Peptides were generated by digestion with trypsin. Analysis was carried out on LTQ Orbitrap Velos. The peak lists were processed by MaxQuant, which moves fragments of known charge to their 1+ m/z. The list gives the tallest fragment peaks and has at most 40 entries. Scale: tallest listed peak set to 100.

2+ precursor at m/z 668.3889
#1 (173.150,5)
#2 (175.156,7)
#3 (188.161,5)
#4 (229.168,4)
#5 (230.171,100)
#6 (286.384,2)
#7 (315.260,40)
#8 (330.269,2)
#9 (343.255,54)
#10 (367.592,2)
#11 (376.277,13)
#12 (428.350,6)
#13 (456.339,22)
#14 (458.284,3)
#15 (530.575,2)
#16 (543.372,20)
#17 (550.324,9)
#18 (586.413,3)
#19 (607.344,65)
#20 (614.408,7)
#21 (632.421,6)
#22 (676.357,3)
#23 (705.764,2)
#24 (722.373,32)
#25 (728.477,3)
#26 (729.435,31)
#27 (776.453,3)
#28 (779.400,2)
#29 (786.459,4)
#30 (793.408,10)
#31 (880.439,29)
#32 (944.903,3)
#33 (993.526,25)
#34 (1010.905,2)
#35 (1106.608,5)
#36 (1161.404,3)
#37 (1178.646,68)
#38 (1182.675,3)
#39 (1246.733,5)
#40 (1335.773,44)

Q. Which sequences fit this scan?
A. [TMT6plex]-IISAN[Deamidated]GC[Propionamide]K[TMT6plex]
Confidence: very high, 99%

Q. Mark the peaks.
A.
whole tag 230.171
y3 607.344
b1 343.255
precursor 1335.773
a1 315.260
y4 722.373
b5 729.435
y6 880.439
y7 993.526
b2 456.339
b3 543.372
y1 376.277
y5 793.408
y2 550.324
b4 614.408
b6 786.459
a4 586.413

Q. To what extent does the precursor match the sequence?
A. The error is -0.1 ppm relative to the theoretical m/z of 668.3890.

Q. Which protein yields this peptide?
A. Sodium/potassium-transporting ATPase subunit alpha-1 (Atp1a1, Q8VDN2), residues 205 to 212.